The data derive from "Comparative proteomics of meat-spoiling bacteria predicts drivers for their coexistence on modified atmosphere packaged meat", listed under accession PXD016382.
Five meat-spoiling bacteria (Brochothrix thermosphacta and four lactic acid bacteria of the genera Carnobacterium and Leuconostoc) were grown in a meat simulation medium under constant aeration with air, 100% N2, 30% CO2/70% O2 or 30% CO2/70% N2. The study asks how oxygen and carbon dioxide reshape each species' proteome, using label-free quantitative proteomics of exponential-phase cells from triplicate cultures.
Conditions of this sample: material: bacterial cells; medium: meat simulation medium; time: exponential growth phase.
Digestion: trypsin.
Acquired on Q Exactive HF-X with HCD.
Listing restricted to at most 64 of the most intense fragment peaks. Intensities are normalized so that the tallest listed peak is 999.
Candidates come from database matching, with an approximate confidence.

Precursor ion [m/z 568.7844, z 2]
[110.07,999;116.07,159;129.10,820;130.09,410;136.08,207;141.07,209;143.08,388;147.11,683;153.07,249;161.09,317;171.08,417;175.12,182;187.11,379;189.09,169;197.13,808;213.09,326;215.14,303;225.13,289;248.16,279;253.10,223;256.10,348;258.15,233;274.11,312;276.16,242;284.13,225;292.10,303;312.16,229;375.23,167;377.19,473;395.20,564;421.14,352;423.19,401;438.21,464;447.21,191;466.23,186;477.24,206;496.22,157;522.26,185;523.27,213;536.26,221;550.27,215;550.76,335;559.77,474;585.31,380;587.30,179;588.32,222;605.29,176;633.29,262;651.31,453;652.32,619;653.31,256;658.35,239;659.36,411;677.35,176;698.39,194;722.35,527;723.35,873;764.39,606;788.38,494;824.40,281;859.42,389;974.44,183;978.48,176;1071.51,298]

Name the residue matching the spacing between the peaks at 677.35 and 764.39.
Taking the difference yields 87.04, in agreement with serine (S), residue mass 87.03.

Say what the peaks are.
147.11 -> y1 +K; 477.24 -> y4 +SEN; 677.35 -> y6 +SL; 764.39 -> y7 +S; 978.48 -> y9 +DV; 274.11 -> b3 +GTD; 129.10 -> y1-18; 130.09 -> y1-17; 141.07 -> b2-18; 256.10 -> b3-18

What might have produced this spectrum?
GTDVSSLSENK (confidence 95%)

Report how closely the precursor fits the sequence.
That is an error of +16.3 ppm, since the calculated m/z is 568.7751.

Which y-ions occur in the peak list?
y1, y4, y6, y7 and y9.

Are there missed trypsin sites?
Missed sites: 0.

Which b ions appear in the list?
b3.